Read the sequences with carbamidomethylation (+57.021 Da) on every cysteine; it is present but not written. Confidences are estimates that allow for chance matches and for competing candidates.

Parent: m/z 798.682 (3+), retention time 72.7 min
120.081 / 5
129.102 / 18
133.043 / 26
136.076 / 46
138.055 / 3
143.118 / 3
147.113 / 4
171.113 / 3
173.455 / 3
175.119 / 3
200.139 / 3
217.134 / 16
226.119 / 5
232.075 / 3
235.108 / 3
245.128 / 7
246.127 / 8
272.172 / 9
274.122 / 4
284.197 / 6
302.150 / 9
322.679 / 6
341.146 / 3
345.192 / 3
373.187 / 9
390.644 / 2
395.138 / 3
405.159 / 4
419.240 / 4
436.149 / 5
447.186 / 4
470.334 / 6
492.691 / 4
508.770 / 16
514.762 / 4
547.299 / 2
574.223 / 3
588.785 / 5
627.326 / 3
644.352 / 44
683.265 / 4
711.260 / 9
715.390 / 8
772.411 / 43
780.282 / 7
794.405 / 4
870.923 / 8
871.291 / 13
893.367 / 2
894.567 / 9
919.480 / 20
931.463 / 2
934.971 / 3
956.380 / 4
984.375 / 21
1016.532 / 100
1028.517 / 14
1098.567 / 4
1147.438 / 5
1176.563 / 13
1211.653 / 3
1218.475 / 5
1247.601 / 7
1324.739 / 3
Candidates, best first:
- CIGCGYCLYACPFGAPQFPR	0.99
Calculated mass: 2393.0214 Da; Explained intensity: 79%; Cleavages seen: 15 of 19; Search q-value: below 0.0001
Ion assignments:
  175.119 y1
  272.172 y2
  419.240 y3
  547.299 y4
  644.352 y5
  322.679 y5^2+
  715.390 y6
  772.411 y7
  919.480 y8
  1016.532 y9
  508.770 y9^2+
  1176.563 y10
  588.785 y10^2+
  1247.601 y11
  274.122 b2
  711.260 b6
  871.291 b7
  984.375 b8
  1147.438 b9
  1218.475 b10
  627.326 y5-NH3
  133.043 a1
  246.127 a2
  683.265 a6
  956.380 a8
  143.118 int. IG-CO
  171.113 int. IG
  217.134 int. PF-CO
  226.119 int. PQ
  232.075 int. AC
  235.108 int. YA
  245.128 int. PF
  302.150 int. PFG
  373.187 int. PQF
  395.138 int. YAC
  405.159 int. CPF
  120.081 Imm-F
  136.076 Imm-Y

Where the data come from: The study's record names Sulfurospirillum multivorans and Sulfurospirillum cavolei NBRC 109482. Sample details: material: cells; extract: crude extract, short SDS gel cleanup. For digestion, trypsin was used. The fragmentation method was HCD, and the measurements were made on Orbitrap Fusion.